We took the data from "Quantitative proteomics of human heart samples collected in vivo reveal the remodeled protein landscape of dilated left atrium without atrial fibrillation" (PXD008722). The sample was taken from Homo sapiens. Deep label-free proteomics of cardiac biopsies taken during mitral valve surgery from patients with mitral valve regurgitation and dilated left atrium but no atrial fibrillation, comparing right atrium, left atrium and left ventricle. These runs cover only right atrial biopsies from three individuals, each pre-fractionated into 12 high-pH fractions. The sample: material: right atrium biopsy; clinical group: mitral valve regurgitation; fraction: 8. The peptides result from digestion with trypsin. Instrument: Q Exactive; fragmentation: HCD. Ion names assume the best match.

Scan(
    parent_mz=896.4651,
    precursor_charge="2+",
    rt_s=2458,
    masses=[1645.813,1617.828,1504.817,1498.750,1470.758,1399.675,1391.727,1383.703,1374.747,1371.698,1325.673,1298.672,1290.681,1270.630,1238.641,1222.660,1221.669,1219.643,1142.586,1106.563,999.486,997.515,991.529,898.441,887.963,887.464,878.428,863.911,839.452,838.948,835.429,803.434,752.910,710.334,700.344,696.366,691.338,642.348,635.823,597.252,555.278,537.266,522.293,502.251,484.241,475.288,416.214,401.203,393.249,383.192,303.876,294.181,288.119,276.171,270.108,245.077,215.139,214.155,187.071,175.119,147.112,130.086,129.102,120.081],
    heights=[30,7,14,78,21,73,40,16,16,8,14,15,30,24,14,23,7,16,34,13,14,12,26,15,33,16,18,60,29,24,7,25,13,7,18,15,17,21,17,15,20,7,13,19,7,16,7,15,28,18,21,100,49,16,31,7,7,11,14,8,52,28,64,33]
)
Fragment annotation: F immonium 120.081 | y1-H2O 129.102 | y1-NH3 130.086 | y1 147.112 | b2 187.071 | TL internal 215.139 | b3-H2O 270.108 | y2-H2O 276.171 | b3 288.119 | y2 294.181 | b4-H2O 383.192 | y3 393.249 | b4 401.203 | b5-H2O 484.241 | b5 502.251 | y4 522.293 | b6-H2O 555.278 | b12²⁺ 635.823 | b13-H2O²⁺ 691.338 | y12²⁺ 696.366 | b13²⁺ 700.344 | y13²⁺ 752.910 | y14²⁺ 803.434 | y7 835.429 | y15²⁺ 838.948 | y15²⁺ 13C 839.452 | precursor-H2O²⁺ 887.464 | precursor-H2O²⁺ 13C 887.963 | y8 991.529 | y9 1106.563 | b11 1142.586 | y10 1219.643 | b12 1270.630 | y11 1290.681 | y12 1391.727 | b13 1399.675 | a14 1470.758 | b14 1498.750 | y13 1504.817 | a15 1617.828 | b15 1645.813
Proposed peptide: DATLTALDRGQQQ[Deamidated]VFK
How sure: 0.99
Chemical formula: C77H126N22O27
Matched intensity: 76%
Cleavages seen: 14 of 15
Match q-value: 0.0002
Protein: Trifunctional enzyme subunit alpha, mitochondrial (HADHA, P40939)
Residues: 391-406